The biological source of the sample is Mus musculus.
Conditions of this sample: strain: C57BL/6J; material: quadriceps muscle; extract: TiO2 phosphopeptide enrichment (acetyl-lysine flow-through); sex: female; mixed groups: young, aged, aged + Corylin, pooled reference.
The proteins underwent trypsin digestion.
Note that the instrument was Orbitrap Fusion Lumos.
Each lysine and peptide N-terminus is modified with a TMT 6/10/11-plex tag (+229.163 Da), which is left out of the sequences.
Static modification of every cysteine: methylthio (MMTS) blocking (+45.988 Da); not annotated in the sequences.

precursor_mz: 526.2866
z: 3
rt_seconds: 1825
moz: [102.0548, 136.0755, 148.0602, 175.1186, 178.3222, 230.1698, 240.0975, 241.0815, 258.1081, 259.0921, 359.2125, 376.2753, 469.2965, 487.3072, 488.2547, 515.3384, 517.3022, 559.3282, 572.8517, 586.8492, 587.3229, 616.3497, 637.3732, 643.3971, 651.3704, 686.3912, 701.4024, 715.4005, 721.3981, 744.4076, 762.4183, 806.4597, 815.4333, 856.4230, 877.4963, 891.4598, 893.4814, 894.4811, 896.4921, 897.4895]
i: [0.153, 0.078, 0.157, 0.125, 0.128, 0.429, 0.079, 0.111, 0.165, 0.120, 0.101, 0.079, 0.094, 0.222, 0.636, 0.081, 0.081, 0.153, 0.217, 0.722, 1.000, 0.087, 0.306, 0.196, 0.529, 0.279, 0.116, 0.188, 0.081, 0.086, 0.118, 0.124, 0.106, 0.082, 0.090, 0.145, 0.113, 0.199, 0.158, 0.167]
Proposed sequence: EEVVQ(+0.98)KEQE
Estimated confidence: 99%
Elemental formula: C62[13C]8H115N13[15N]2O25
Monoisotopic mass: 1575.8398 Da
Bond coverage: 8 of 8
Stretches of unproven order: none
Ion assignments: 102.0548 is imm. E; 148.0602 is y1; 230.1698 is cleaved tag; 258.1081 is y2-H2O; 259.0921 is y2-NH3; 359.2125 is b1; 487.3072 is int. Q(+0.98)K; 488.2547 is b2; 559.3282 is a3; 586.8492 is b6^2+; 587.3229 is b3; 616.3497 is int. Q(+0.98)KE; 651.3704 is b7^2+; 686.3912 is b4; 715.4005 is b8^2+; 744.4076 is y4-H2O; 762.4183 is y4; 815.4333 is b5; 891.4598 is y5